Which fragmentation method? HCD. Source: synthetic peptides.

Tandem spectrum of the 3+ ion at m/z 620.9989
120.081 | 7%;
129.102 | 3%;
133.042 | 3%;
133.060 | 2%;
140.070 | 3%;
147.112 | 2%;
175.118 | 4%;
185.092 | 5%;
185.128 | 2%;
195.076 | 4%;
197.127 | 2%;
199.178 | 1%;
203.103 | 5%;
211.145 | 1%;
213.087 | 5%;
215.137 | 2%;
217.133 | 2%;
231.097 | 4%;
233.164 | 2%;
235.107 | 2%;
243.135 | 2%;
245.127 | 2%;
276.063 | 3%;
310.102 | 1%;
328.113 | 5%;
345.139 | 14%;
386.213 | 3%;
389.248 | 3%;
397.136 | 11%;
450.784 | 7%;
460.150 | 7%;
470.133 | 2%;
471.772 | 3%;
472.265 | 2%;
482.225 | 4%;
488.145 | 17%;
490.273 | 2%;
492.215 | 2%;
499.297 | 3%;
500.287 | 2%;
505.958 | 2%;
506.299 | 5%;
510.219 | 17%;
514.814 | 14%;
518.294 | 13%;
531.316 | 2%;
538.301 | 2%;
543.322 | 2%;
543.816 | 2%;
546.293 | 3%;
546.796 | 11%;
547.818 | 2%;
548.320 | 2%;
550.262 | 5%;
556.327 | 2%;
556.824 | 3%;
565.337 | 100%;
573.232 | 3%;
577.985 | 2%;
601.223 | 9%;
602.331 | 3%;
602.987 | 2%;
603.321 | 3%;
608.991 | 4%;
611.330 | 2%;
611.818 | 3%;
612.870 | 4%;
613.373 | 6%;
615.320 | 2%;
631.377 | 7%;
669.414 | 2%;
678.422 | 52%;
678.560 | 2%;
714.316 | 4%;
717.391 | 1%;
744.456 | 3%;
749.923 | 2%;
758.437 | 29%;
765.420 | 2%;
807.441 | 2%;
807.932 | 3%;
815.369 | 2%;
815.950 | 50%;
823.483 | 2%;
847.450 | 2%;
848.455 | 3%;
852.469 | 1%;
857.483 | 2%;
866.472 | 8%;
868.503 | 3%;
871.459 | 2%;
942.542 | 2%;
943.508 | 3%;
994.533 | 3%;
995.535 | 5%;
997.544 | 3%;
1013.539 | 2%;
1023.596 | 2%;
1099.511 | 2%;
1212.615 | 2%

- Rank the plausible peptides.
  ETDC[Carbamidomethyl]LLTQRLIETLR
Confidence: almost certain, 99%

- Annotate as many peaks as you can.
  175.12 (y1), 389.25 (y3), 518.29 (y4), 631.38 (y5), 744.46 (y6), 450.78 (y7++), 514.81 (y8++), 565.34 (y9++), 678.42 (y11++), 758.44 (y12++), 505.96 (y12+++), 815.95 (y13++), 866.47 (y14++), 577.99 (y14+++), 231.10 (b2), 500.29 (y4-H2O), 613.37 (y5-H2O), 506.30 (y8-NH3++), 556.33 (y9-H2O++), 556.82 (y9-NH3++), 612.87 (y10-H2O++), 669.41 (y11-H2O++), 749.92 (y12-NH3++), 807.44 (y13-NH3++), 213.09 (b2-H2O), 328.11 (b3-H2O), 488.15 (b4-H2O), 601.22 (b5-H2O), 714.32 (b6-H2O), 1099.51 (b9-H2O), 550.26 (b9-H2O++), 1212.62 (b10-H2O), 203.10 (a2), 615.32 (precursor-NH3+++), 197.13 (int. LT-H2O), 215.14 (int. LT), 243.14 (int. IE), 276.06 (int. DC[Carbamidomethyl]), 386.21 (int. TQR), 499.30 (int. LTQR), 133.04 (imm C(cam))